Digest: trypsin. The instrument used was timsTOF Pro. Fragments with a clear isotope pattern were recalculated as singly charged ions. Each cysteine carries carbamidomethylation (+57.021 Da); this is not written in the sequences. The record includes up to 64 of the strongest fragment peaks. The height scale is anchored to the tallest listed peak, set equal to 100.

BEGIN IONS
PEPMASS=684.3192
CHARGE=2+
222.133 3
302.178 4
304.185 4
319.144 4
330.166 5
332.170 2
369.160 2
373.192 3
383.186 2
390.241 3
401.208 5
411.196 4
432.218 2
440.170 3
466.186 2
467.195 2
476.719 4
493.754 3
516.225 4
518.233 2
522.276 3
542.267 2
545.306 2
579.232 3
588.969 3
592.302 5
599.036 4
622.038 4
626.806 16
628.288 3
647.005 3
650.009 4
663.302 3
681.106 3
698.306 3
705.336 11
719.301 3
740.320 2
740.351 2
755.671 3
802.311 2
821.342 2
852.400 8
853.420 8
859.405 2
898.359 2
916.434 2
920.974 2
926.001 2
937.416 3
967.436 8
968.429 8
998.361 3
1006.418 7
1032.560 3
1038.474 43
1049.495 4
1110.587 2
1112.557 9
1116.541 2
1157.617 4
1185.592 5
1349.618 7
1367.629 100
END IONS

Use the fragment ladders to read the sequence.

The neutral mass calculated from the precursor m/z 684.3192 and charge 2+ is 1366.624 Da.

From a start of water plus a proton (19.018), the y ions read from the C-terminal end:
y2 319.144: +300.126 = a gap that could be H + Y, or N + W
y3 432.218: +113.074 = L/I
y4 545.306: +113.088 = L/I
y5 705.336: +160.030 = C(+57.02)
y6 852.400: +147.064 = F
y7 967.436: +115.036 = D
y8 1038.474: +71.038 = A
From the end of the y ladder to the whole peptide (MH+): 329.16 = an unresolved gap

b series (read from the N-terminus; start 1.007, a proton):
b ion 330.166: +329.159 = an unresolved gap
b ion 401.208: +71.042 = A
b ion 516.225: +115.017 = D
b ion 663.302: +147.077 = F
b ion 1049.495: +386.193 = an unresolved gap
Final b -> MH+ less water: 300.13 = a gap that could be H + Y, or N + W

These steps get as far as <329.159>ADFCLL<300.126>, leaving the gaps open. L is written for L/I.

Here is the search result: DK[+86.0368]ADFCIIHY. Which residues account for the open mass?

DK[+86.0368] accounts for the 329.159 gap (calc. 329.159).
HY accounts for the 300.126 gap (calc. 300.122).
Total: 1366.623 Da calculated, 1366.624 Da from the precursor.

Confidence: 90%
Explained peaks: y(2) = 319.144; b(2) = 330.166; b(3)-H2O = 383.186; b(3) = 401.208; y(3) = 432.218; b(4) = 516.225; y(4) = 545.306; y(9)++ = 626.806; b(5) = 663.302; y(5) = 705.336; y(6) = 852.400; y(7) = 967.436; y(8) = 1038.474; b(8) = 1049.495; parent = 1367.629